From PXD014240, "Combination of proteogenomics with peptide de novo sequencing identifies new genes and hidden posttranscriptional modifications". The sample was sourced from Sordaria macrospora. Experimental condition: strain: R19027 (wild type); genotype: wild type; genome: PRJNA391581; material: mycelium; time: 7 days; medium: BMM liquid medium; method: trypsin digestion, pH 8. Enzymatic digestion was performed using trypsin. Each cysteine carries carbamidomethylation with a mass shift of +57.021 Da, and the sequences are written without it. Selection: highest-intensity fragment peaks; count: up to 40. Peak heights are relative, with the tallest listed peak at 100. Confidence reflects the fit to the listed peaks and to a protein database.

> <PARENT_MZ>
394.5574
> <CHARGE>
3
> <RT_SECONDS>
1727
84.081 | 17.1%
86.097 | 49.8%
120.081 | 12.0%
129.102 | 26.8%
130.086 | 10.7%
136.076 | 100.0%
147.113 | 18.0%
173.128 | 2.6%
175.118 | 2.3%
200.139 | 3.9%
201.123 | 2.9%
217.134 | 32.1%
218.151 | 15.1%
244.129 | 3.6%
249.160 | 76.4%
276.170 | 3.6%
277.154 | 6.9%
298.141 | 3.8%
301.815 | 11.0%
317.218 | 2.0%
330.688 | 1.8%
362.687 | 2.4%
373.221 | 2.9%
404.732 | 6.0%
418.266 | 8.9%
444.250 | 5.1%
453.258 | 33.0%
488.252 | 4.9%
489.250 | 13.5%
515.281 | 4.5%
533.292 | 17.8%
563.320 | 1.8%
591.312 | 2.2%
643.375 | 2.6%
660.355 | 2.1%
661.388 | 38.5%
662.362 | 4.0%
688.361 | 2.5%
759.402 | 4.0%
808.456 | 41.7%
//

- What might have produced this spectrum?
  LYPFKDTVAK (99%)

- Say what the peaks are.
  136.076 -> immonium Y | 249.160 -> a2 | 86.097 -> immonium L/I | 808.456 -> y7 | 661.388 -> y6 | 453.258 -> y8^2+ | 129.102 -> y1-H2O | 147.113 -> y1 | 533.292 -> y5 | 84.081 -> immonium K-NH3 | 218.151 -> y2 | 120.081 -> immonium F | 130.086 -> y1-NH3 | 418.266 -> y4 | 277.154 -> b2 | 404.732 -> y7^2+ | 444.250 -> y8-H2O^2+ | 488.252 -> PFKD internal | 515.281 -> y5-H2O | 200.139 -> y2-H2O | 244.129 -> KD internal | 276.170 -> FK internal | 373.221 -> PFK internal | 201.123 -> y2-NH3 | 643.375 -> y6-H2O | 317.218 -> y3

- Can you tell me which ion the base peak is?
  m/z 136.076 is labelled immonium Y, which refers to the immonium ion of tyrosine.

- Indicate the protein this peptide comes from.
  MGS-like domain-containing protein (SMACR_05730, A0A8S8ZBR0), residues 104 to 113.

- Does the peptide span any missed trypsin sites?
  The count is 1, after K5.

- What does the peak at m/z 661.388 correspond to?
  The ion at m/z 661.388 is y6, corresponding to the last 6 residues (KDTVAK), charge 1+.